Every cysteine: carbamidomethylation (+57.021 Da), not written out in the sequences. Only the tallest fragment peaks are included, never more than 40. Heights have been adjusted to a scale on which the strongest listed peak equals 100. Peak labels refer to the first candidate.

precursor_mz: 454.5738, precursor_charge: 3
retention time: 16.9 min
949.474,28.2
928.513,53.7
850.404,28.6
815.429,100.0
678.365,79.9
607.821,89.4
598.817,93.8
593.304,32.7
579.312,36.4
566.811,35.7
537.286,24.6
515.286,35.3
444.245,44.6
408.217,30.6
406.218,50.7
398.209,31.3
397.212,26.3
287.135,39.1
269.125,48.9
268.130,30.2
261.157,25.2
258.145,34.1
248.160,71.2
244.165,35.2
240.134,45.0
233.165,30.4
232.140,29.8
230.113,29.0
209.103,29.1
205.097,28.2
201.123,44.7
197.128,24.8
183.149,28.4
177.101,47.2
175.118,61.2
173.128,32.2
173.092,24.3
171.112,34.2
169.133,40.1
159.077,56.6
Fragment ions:
- 248.160: y2+ +TK
- 678.365: y6+
- 815.429: y7+ +H
- 408.217: y7++
- 928.513: y8+ +I
- 579.312: y10++ +TQ
- 607.821: y11++ +G
- 205.097: b2+ +FG
- 598.817: y11-H2O++
- 177.101: a2+
- 269.125: int(GTQ-H2O)
- 287.135: int(GTQ)
Assignment: FGTQIHTETVTK [99%]
Modified residues: none; Molecular formula: C60H96N16O20; Mass error: +0.7 ppm; Matched intensity: 42%; Observed mass: 1360.700 Da

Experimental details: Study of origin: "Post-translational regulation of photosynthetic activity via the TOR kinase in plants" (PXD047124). Source species: Nicotiana benthamiana. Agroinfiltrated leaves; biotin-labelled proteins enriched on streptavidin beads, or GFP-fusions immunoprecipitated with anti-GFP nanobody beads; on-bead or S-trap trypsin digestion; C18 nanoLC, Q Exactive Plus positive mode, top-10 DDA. Sample conditions: material: leaf. The digest was prepared with trypsin. Fragmentation used: HCD.